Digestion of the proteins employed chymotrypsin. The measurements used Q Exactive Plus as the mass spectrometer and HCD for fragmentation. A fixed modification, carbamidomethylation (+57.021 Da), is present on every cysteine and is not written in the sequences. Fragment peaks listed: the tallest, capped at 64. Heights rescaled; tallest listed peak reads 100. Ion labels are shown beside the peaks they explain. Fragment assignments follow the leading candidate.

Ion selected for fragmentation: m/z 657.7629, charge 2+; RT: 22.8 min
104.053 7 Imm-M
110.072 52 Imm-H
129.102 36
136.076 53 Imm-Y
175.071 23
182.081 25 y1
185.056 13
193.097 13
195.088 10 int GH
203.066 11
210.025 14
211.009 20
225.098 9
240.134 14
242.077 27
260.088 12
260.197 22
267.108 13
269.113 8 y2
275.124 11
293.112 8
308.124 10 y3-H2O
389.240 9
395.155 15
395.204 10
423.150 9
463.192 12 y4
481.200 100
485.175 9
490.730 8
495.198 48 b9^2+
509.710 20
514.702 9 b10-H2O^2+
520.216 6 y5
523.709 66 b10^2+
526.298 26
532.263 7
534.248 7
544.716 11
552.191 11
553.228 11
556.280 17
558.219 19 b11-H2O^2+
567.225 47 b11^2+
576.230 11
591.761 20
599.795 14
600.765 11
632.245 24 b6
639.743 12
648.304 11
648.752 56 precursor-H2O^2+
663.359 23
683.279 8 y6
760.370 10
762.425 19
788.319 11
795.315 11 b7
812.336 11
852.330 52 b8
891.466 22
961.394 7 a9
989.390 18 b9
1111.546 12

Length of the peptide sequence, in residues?
It has 12 residues.

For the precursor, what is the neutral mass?
1313.511 Da, i.e. (m/z − 1.00728) × 2.

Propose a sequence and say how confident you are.
GGMDRDYGHGSY
Match confidence: confident

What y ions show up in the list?
y1, y2, y4, y5 and y6.

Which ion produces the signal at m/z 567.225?
You are looking at b11^2+ at m/z 567.225, which corresponds to the first 11 residues (GGMDRDYGHGS), charge 2+.

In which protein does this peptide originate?
DBIRD complex subunit ZNF326 (ZNF326, Q5BKZ1), residues 32 to 43.

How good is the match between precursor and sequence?
Taking 657.7620 as the calculated m/z, the error equals +1.3 ppm.